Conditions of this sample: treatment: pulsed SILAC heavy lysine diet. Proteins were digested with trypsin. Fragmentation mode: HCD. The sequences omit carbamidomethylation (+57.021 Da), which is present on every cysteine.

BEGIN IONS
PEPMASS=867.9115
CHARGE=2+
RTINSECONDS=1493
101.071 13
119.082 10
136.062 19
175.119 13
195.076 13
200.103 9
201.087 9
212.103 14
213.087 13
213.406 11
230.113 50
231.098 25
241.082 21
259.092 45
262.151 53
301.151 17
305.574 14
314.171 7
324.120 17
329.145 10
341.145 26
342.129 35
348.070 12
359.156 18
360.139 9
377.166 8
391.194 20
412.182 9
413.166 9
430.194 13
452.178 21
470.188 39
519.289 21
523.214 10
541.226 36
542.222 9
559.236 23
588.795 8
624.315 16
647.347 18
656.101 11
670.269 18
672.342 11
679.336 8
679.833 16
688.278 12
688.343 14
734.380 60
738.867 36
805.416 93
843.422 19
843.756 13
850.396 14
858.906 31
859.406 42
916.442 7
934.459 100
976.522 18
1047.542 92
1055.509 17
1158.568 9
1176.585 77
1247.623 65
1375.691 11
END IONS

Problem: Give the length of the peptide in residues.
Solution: Residues: 15.

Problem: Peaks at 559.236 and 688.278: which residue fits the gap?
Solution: The difference is 129.042, which corresponds to glutamate (E), residue mass 129.043.

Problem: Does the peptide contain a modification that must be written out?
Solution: No modifications to list.

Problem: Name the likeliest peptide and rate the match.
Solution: {"EETQAELEASQKESR": 0.99}

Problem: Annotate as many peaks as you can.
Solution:
101.071 → imm(Q)
175.119 → y(1)
200.103 → internal-QA
201.087 → internal-AE
212.103 → internal-TQ-18
230.113 → internal-TQ
231.098 → a(2)
241.082 → b(2)-18
259.092 → b(2)
262.151 → y(2)
301.151 → internal-TQA
314.171 → internal-AEL
329.145 → internal-QAE
341.145 → internal-ETQ-18
342.129 → b(3)-18
359.156 → internal-ETQ
360.139 → b(3)
391.194 → y(3)
430.194 → internal-ETQA
470.188 → b(4)-18
519.289 → y(4)
541.226 → b(5)-18
559.236 → b(5)
588.795 → y(10)^2
624.315 → y(11)^2
647.347 → y(5)
670.269 → b(6)-18
679.336 → y(12)-18^2
679.833 → y(12)-17^2
688.278 → b(6)
688.343 → y(12)^2
734.380 → y(6)
738.867 → y(13)^2
805.416 → y(7)
858.906 → precursor-18^2
859.406 → precursor-18^2 M+1
916.442 → y(8)-18
934.459 → y(8)
1047.542 → y(9)
1158.568 → y(10)-18
1176.585 → y(10)
1247.623 → y(11)
1375.691 → y(12)

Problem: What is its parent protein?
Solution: Myosin-4 (Myh4, Q5SX39), residues 1465 to 1479.

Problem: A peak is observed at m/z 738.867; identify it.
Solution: m/z 738.867 is due to y(13)^2, that is, the last 13 residues (TQAELEASQKESR), charge 2+.

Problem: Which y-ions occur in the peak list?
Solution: y1, y2, y3, y4, y5, y6, y7, y8, y9, y10, y11, y12 and y13.